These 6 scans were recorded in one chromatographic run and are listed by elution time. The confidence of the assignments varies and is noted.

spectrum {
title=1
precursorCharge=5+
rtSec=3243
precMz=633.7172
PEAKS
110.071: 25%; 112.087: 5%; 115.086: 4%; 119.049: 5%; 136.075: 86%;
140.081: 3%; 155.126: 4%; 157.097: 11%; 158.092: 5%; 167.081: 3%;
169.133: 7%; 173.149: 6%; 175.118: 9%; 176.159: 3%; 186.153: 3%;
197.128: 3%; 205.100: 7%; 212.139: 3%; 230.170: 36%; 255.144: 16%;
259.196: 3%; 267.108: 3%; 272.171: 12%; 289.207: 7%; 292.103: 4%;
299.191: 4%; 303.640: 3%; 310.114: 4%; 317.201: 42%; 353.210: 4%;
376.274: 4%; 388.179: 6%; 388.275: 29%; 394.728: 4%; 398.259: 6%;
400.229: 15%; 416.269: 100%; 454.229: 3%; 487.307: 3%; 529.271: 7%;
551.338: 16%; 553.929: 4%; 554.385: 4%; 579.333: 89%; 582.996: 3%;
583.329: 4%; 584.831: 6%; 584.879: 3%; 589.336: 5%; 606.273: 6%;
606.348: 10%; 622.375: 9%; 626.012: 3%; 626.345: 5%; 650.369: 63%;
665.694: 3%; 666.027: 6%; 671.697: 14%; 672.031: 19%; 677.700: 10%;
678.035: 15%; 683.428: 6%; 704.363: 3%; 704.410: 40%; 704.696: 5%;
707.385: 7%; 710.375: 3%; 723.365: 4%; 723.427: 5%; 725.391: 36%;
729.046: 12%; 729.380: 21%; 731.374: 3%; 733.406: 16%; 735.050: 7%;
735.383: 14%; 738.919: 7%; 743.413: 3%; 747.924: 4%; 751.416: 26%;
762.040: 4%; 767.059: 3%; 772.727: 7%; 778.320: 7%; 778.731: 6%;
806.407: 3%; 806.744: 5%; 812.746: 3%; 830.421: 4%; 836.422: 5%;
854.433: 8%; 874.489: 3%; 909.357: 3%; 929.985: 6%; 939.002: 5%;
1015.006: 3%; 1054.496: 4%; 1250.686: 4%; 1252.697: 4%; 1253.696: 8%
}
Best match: [TMT6plex]-SVYATMGDHENRS[Phospho]PVK[TMT6plex]EPVEQPR
Certainty: firm, 99%
Calculated monoisotopic mass: 3163.5527 Da
Intensity explained: 70%
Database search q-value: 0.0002
Observed mass: 3163.550 Da
Order not fixed by the main ion series: M6-D8, H9-S13, P14-V15, P18-V19
Ion assignments: y(1) = 175.118 | y(2) = 272.171 | y(3) = 400.229 | y(4) = 529.271 | y(6) = 725.391 | y(7) = 854.433 | y(8)++ = 606.348 | y(10)++ = 704.410 | y(15)+++ = 704.363 | b(1) = 317.201 | b(2) = 416.269 | b(3) = 579.333 | b(4) = 650.369 | b(5) = 751.416 | b(8) = 1054.496 | y(1)-NH3 = 158.092 | y(2)-NH3 = 255.144 | y(6)-H2O = 707.385 | y(7)-H2O = 836.422 | y(11)-H3PO4++ = 738.919 | b(2)-H2O = 398.259 | b(5)-H2O = 733.406 | a(1) = 289.207 | a(2) = 388.275 | a(3) = 551.338 | a(4) = 622.375 | a(5) = 723.427 | internal-PV-CO = 169.133 | internal-PV = 197.128 | internal-HE = 267.108 | internal-GDH = 310.114 | internal-PVEQ = 454.229 | internal-K[TMT6plex]E = 487.307 | internal-PVK[TMT6plex] = 554.385 | internal-PVK[TMT6plex]E = 683.428 | imm. H = 110.071 | imm. R-NH3 = 112.087 | imm. Y = 136.075 | tag ion = 230.170 | y(15)+++ 13C = 704.696

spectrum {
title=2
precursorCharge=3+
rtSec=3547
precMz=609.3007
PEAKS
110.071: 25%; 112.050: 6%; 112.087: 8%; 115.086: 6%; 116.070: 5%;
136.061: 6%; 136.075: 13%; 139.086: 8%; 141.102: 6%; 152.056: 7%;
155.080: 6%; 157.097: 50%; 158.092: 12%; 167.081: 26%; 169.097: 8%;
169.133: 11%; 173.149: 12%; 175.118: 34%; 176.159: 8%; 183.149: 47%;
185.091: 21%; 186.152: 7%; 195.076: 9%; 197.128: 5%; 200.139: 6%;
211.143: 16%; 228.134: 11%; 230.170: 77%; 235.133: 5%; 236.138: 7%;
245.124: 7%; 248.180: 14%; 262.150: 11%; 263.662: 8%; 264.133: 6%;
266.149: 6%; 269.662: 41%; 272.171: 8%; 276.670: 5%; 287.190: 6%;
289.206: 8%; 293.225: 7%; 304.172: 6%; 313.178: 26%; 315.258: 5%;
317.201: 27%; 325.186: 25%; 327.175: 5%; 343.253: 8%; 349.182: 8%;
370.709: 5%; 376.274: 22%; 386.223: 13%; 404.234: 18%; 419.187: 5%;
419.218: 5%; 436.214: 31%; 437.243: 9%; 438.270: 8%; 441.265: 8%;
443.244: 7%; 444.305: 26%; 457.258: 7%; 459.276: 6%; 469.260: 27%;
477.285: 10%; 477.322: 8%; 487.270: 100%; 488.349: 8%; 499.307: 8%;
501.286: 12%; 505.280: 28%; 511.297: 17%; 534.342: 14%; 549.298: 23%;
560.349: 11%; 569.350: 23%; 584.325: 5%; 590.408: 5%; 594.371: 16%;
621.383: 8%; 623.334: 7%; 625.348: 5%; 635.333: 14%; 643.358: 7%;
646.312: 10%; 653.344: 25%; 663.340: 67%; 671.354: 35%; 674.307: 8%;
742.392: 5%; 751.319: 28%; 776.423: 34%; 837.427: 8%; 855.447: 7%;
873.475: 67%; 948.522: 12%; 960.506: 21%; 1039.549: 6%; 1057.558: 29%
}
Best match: [TMT6plex]-SSTPS[Phospho]PSPLNLSSSR
Certainty: good, 85%
Competing matches: [TMT6plex]-SST[Phospho]PSPSPLNLSSSR - speculative, 15%
Calculated monoisotopic mass: 1824.8822 Da
Intensity explained: 60%
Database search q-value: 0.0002
Observed mass: 1824.880 Da
Order not fixed by the main ion series: P4-S5
Ion assignments (first sequence): y(1) = 175.118 | y(2) = 262.150 | y(3) = 349.182 | y(4) = 436.214 | y(5) = 549.298 | y(6) = 663.340 | y(7) = 776.423 | y(8) = 873.475 | y(8)++ = 437.243 | y(9) = 960.506 | y(10) = 1057.558 | b(1) = 317.201 | b(2) = 404.234 | b(3) = 505.280 | y(1)-NH3 = 158.092 | y(2)-NH3 = 245.124 | y(4)-NH3 = 419.187 | y(5)-H2O++ = 266.149 | y(6)-NH3 = 646.312 | y(10)-H2O = 1039.549 | b(2)-H2O = 386.223 | b(3)-H2O = 487.270 | b(4)-H2O = 584.325 | b(5)-H3PO4 = 671.354 | b(5)-H2O = 751.319 | a(1) = 289.206 | a(3) = 477.285 | internal-PS-CO = 157.097 | internal-PS-H2O = 167.081 | internal-PL-CO = 183.149 | internal-PS = 185.091 | internal-LN-CO = 200.139 | internal-PL = 211.143 | internal-LN = 228.134 | internal-PLN = 325.186 | internal-PLNL = 438.270 | imm. R-NH3 = 112.087 | tag ion = 230.170

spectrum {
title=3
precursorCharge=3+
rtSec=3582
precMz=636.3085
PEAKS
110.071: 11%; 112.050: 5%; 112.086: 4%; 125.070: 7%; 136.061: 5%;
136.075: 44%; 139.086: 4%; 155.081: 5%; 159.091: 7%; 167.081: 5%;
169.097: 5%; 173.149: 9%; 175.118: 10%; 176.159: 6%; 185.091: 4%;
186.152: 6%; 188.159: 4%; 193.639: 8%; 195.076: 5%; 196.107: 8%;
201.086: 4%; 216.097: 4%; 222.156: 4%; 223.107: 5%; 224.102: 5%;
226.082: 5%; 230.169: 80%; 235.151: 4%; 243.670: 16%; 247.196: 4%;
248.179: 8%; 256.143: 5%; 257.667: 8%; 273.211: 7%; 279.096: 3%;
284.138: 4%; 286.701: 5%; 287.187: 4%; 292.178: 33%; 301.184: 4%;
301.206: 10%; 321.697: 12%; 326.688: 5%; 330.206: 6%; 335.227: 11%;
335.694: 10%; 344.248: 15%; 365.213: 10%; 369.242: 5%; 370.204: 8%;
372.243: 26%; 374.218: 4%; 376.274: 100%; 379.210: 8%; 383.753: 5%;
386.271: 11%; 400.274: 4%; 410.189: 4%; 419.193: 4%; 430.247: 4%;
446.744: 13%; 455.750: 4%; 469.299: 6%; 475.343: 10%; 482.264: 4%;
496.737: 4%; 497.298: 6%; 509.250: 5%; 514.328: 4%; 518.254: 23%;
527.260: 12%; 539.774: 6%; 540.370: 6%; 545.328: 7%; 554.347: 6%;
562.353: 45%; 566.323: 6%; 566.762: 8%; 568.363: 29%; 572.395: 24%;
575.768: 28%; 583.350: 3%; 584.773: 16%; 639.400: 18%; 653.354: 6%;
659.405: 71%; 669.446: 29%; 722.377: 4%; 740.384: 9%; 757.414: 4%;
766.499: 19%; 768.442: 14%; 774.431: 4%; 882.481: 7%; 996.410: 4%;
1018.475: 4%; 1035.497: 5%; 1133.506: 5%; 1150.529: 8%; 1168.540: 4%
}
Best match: [TMT6plex]-RQS[Phospho]SSYDDPWK[TMT6plex]
Certainty: fair, 80%
Competing matches: [TMT6plex]-RQSS[Phospho]SYDDPWK[TMT6plex] - speculative, 15%
Observed mass: 1905.904 Da
Ion assignments (first sequence): y(1) = 376.274 | y(2) = 562.353 | y(3) = 659.405 | y(3)++ = 330.206 | y(4) = 774.431 | b(1) = 386.271 | b(1)++ = 193.639 | b(2) = 514.328 | b(2)++ = 257.667 | y(2)-NH3 = 545.328 | y(3)-NH3++ = 321.697 | b(2)-NH3 = 497.298 | b(3)-H3PO4 = 583.350 | b(3)-H3PO4++ = 292.178 | b(4)-H3PO4++ = 335.694 | b(5)-H3PO4 = 757.414 | b(5)-H3PO4++ = 379.210 | b(5)-H2O++ = 419.193 | b(7)-H3PO4 = 1035.497 | b(7)-H3PO4++ = 518.254 | b(8)-H3PO4 = 1150.529 | b(8)-H3PO4++ = 575.768 | internal-PW-CO = 256.143 | internal-YD = 279.096 | internal-PW = 284.138 | imm. R-NH3 = 112.086 | imm. Y = 136.075 | imm. W = 159.091 | tag ion = 230.169

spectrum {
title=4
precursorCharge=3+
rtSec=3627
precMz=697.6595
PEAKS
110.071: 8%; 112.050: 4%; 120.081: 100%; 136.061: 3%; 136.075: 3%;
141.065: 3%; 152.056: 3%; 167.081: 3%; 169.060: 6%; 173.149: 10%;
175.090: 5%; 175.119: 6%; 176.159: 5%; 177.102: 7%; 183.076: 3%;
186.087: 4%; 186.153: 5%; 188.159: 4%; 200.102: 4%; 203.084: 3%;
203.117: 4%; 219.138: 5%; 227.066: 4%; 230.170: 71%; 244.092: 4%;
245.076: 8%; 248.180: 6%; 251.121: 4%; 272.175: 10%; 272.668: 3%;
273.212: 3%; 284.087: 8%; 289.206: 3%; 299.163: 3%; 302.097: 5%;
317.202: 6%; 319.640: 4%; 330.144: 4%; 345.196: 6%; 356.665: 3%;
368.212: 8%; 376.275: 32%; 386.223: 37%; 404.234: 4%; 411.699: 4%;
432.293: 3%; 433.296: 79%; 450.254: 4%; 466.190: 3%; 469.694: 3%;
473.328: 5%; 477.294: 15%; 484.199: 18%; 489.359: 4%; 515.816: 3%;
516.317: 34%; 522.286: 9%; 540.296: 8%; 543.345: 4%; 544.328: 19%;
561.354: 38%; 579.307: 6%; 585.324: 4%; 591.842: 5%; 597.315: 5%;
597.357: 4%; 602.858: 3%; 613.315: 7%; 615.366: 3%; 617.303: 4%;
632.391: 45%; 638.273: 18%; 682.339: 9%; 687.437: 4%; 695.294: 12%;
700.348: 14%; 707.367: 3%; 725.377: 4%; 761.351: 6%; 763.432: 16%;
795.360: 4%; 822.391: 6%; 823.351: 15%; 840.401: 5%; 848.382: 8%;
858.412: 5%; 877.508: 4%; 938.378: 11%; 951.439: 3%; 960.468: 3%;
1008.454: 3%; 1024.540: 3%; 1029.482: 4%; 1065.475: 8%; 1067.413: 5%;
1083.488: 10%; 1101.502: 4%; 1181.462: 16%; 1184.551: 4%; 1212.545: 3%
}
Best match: [TMT6plex]-SS[Phospho]PGGQDEGGFMAQGK[TMT6plex]
Certainty: firm, 98%
Calculated monoisotopic mass: 2089.9546 Da
Intensity explained: 65%
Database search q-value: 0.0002
Observed mass: 2089.957 Da
Order not fixed by the main ion series: P3-G4
Ion assignments: y(1) = 376.275 | y(2) = 433.296 | y(3) = 561.354 | y(4) = 632.391 | y(5) = 763.432 | y(8) = 1024.540 | b(1) = 317.202 | b(2) = 484.199 | b(4) = 638.273 | b(5) = 695.294 | b(6) = 823.351 | b(7) = 938.378 | b(8) = 1067.413 | b(10) = 1181.462 | y(3)-H2O = 543.345 | y(3)-NH3 = 544.328 | y(3)-NH3++ = 272.668 | y(4)-NH3 = 615.366 | b(2)-H3PO4 = 386.223 | b(2)-H2O = 466.190 | b(4)-H3PO4 = 540.296 | b(5)-H3PO4 = 597.315 | b(6)-H3PO4 = 725.377 | b(7)-H3PO4 = 840.401 | b(10)-H3PO4 = 1083.488 | a(1) = 289.206 | a(6) = 795.360 | internal-MA-CO = 175.090 | internal-GQ = 186.087 | internal-AQ = 200.102 | internal-MA = 203.084 | internal-DE-H2O = 227.066 | internal-QD = 244.092 | internal-DE = 245.076 | internal-DEG-H2O = 284.087 | internal-DEG = 302.097 | imm. F = 120.081 | tag ion = 230.170

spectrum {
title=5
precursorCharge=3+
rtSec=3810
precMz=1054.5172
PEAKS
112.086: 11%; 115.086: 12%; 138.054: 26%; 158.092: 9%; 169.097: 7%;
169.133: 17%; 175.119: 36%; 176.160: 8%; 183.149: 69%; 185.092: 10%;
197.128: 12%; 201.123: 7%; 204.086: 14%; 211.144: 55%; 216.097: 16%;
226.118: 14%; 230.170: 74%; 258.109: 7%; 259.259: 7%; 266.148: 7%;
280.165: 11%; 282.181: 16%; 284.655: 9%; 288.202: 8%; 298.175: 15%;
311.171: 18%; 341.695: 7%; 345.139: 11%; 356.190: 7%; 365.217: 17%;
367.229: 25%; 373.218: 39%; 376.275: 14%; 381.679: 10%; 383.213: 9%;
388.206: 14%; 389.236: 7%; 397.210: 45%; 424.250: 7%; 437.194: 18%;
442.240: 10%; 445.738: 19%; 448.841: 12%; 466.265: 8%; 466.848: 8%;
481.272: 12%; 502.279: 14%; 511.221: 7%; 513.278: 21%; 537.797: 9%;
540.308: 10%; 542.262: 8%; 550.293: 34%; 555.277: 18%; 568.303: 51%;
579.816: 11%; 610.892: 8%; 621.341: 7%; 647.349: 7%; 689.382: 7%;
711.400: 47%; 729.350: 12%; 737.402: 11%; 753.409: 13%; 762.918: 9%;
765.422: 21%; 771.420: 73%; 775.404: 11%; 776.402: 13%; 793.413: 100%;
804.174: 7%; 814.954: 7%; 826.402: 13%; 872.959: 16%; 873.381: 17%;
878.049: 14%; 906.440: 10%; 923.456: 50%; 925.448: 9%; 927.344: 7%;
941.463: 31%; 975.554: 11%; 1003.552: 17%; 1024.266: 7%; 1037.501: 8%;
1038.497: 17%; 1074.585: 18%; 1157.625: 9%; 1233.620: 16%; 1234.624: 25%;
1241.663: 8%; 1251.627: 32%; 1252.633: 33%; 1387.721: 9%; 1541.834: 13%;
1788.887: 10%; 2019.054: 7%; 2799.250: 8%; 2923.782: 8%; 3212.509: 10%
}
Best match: [TMT6plex]-HGGSPQPLATTPLSQEPVNPPSEAS[Phospho]PTR
Certainty: firm, 99%
Calculated monoisotopic mass: 3160.5393 Da
Intensity explained: 48%
Observed mass: 3160.530 Da
Order not fixed by the main ion series: P5-Q6, T10-N19, P20-S25, P26-T27
Ion assignments: y(1) = 175.119 | y(3) = 373.218 | y(9)++ = 511.221 | b(1) = 367.229 | b(2) = 424.250 | b(3) = 481.272 | b(4) = 568.303 | b(4)++ = 284.655 | b(6) = 793.413 | b(6)++ = 397.210 | b(7)++ = 445.738 | b(8) = 1003.552 | b(8)++ = 502.279 | b(9) = 1074.585 | b(9)++ = 537.797 | y(1)-NH3 = 158.092 | y(3)-NH3 = 356.190 | y(4)-H3PO4 = 442.240 | y(5)-H3PO4 = 513.278 | y(7)-H3PO4 = 729.350 | y(8)-H3PO4 = 826.402 | y(9)-H3PO4 = 923.456 | y(10)-H3PO4 = 1037.501 | y(12)-H3PO4 = 1233.620 | b(4)-H2O = 550.293 | b(5)-H2O = 647.349 | b(6)-H2O = 775.404 | b(6)-H2O++ = 388.206 | b(10)-H2O = 1157.625 | a(4) = 540.308 | a(6) = 765.422 | a(8) = 975.554 | internal-PLS-H2O = 280.165 | internal-PLA = 282.181 | internal-PLS = 298.175 | internal-PVN = 311.171 | internal-SQE = 345.139 | internal-PLSQE = 555.277 | imm. R-NH3 = 112.086 | tag ion = 230.170

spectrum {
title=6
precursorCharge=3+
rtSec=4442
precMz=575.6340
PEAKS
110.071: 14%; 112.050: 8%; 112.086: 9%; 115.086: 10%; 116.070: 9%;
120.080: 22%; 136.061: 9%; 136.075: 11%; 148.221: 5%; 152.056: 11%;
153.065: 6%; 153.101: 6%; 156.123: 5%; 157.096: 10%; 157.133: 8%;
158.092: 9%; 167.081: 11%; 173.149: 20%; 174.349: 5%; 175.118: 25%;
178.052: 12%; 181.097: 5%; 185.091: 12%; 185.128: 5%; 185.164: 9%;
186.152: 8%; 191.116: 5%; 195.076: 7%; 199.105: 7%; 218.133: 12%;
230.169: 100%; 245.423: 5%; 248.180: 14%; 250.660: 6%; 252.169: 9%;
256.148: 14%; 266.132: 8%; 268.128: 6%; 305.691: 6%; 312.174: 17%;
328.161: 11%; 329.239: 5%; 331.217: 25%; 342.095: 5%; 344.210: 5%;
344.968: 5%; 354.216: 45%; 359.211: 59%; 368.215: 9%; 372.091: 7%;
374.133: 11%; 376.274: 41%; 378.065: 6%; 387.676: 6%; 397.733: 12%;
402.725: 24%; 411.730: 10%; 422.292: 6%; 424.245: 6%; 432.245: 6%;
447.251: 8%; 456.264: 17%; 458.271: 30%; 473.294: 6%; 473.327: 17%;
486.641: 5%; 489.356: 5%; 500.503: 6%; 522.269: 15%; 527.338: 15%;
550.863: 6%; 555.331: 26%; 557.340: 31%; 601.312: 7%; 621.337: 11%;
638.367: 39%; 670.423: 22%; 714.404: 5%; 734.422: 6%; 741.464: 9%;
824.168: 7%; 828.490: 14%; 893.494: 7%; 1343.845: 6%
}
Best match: [TMT6plex]-EPVT[Phospho]PSALVLM[Oxidation]SR
Certainty: good, 95%
Calculated monoisotopic mass: 1723.8783 Da
Intensity explained: 42%
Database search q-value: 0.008
Observed mass: 1723.880 Da
Order not fixed by the main ion series: T4-A7, L10-S12
Ion assignments: y(1) = 175.118 | y(4) = 522.269 | y(5) = 621.337 | y(6) = 734.422 | b(1) = 359.211 | b(2) = 456.264 | b(3) = 555.331 | y(1)-NH3 = 158.092 | y(4)-CH4SO = 458.271 | y(5)-CH4SO = 557.340 | y(6)-CH4SO = 670.423 | y(7)-CH4SO = 741.464 | y(8)-CH4SO = 828.490 | b(4)-H3PO4 = 638.367 | b(7)-H3PO4 = 893.494 | a(1) = 331.217 | a(3) = 527.338 | imm. R-NH3 = 112.086 | tag ion = 230.169

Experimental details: Organism of origin: Homo sapiens. The peptides come from proteins digested with trypsin. Tandem mass spectra were obtained on Q Exactive.